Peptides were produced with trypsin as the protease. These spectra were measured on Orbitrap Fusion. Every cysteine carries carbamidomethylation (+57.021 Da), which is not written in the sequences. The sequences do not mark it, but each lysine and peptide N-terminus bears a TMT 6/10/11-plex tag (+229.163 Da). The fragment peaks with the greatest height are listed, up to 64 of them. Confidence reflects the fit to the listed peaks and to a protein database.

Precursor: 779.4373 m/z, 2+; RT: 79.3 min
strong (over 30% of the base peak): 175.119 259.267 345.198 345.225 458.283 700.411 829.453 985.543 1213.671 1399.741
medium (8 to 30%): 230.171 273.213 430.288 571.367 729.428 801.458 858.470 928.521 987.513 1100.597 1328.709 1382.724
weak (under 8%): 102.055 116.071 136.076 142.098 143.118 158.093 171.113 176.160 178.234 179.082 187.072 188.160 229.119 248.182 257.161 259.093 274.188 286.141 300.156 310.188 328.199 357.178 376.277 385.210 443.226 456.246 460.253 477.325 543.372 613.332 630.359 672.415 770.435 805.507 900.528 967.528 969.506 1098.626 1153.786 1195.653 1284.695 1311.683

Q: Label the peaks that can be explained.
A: y1 (175.119) | y2 (274.188) | y3 (345.225) | y4 (460.253) | y6 (630.359) | y7 (729.428) | y8 (858.470) | y9 (987.513) | y10 (1100.597) | b1 (345.198) | b2 (458.283) | b3 (571.367) | b4 (700.411) | b5 (829.453) | b6 (928.521) | b7 (985.543) | b8 (1098.626) | b10 (1284.695) | y1-NH3 (158.093) | y2-NH3 (257.161) | y3-NH3 (328.199) | y4-NH3 (443.226) | y6-NH3 (613.332) | y9-H2O (969.506) | b7-H2O (967.528) | b9-H2O (1195.653) | a2 (430.288) | a3 (543.372) | a4 (672.415) | a5 (801.458) | a6 (900.528) | precursor-H2O^2 (770.435) | internal GL-CO (143.118) | internal GL (171.113) | internal DA (187.072) | internal EV (229.119) | internal EE (259.093) | internal EVG (286.141) | internal LDA (300.156) | internal GLDA (357.178) | internal VGLD (385.210) | imm E (102.055) | whole tag (230.171)

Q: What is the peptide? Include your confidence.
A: DLIEEVGLDAVR
Assignment confidence: 0.99
Other candidates: none in contention

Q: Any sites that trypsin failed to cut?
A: Missed cleavages: none.